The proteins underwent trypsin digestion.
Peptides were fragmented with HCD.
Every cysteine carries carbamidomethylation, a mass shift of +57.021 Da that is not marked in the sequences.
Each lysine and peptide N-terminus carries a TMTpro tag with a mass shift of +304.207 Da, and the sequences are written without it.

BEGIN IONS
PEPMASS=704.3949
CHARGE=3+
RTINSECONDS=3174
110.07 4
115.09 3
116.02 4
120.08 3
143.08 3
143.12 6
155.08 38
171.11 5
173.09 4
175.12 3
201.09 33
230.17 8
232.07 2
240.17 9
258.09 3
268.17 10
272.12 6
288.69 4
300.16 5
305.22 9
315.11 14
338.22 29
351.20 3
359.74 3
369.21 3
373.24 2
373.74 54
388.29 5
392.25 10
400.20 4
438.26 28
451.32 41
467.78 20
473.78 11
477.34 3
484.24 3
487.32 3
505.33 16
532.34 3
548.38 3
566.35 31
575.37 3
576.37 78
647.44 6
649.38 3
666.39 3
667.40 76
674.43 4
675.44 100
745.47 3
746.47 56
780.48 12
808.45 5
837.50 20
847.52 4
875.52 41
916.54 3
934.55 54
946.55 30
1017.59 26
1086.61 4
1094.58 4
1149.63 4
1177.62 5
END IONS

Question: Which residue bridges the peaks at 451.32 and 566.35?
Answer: gap=115.03; residue=aspartate (D); residue mass=115.03

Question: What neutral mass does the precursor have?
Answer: Computed: 2110.163 Da. Method: (m/z − 1.00728) × 3.

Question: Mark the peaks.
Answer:
- y1, 451.32
- y2, 566.35
- y3, 667.40
- y4, 780.48
- y5, 837.50
- y6, 934.55
- y6 2+, 467.78
- y7, 1094.58
- b1, 392.25
- b2, 505.33
- b3, 576.37
- b4, 675.44
- b5, 746.47
- b6, 875.52
- b7, 946.55
- b8, 1017.59
- b9, 1177.62
- y3-H2O, 649.38
- y6-H2O, 916.54
- b2-H2O, 487.32
- a2, 477.34
- a3, 548.38
- a4, 647.44
- a6, 847.52
- a9, 1149.63
- internal AA-CO, 115.09
- internal AA, 143.08
- internal AV-CO, 143.12
- internal PG, 155.08
- internal AV, 171.11
- internal AE-CO, 173.09
- internal AE, 201.09
- internal AC, 232.07
- internal CP, 258.09
- internal PGI, 268.17
- internal AEA, 272.12
- internal VAE, 300.16
- internal CPG, 315.11
- internal PGIT, 369.21
- internal PGITD, 484.24
- tag ion, 305.22

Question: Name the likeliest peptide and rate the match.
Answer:
1) SIAVAEAACPGITDK (99%)

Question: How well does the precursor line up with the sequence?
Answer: m/z calculated: 704.3936. Resulting error: +1.9 ppm.

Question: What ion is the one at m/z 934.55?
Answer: Identity of m/z 934.55: y6 - the last 6 residues (PGITDK), charge 1+.